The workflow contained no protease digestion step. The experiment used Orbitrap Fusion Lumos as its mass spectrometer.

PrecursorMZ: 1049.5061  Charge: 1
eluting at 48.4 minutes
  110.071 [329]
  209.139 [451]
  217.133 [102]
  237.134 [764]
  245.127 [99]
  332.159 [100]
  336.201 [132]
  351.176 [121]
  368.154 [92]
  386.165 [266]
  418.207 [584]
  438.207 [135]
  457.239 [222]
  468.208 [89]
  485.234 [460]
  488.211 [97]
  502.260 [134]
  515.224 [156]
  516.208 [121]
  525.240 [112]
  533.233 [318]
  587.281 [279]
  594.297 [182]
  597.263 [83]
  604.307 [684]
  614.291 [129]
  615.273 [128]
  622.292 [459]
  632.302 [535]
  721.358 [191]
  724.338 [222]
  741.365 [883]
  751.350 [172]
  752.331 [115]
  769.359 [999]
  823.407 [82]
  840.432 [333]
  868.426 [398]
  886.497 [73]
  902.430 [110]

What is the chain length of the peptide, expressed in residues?
9 residues in total.

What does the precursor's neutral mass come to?
1048.499 Da, the result of (m/z minus 1.00728) times 1.

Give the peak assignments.
110.071 is imm H, 209.139 is internal-VH-CO, 217.133 is a2, 237.134 is internal-VH, 245.127 is b2, 332.159 is b3, 336.201 is internal-VHV, 351.176 is internal-NVH, 386.165 is internal-PSSN, 418.207 is y3, 438.207 is internal-SNVH, 485.234 is internal-PSSNV, 515.224 is b5-H2O, 516.208 is b5-NH3, 533.233 is b5, 604.307 is a6, 614.291 is b6-H2O, 615.273 is b6-NH3, 622.292 is internal-PSSNVH, 632.302 is b6, 741.365 is a7, 751.350 is b7-H2O, 752.331 is b7-NH3, 769.359 is b7, 840.432 is a8, 868.426 is b8, 902.430 is y8

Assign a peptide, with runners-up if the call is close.
FPSSNVHVY
Conf.: almost certain, 99%

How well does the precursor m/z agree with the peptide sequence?
Since the calculated m/z is 1049.5051, the error works out to +1.0 ppm.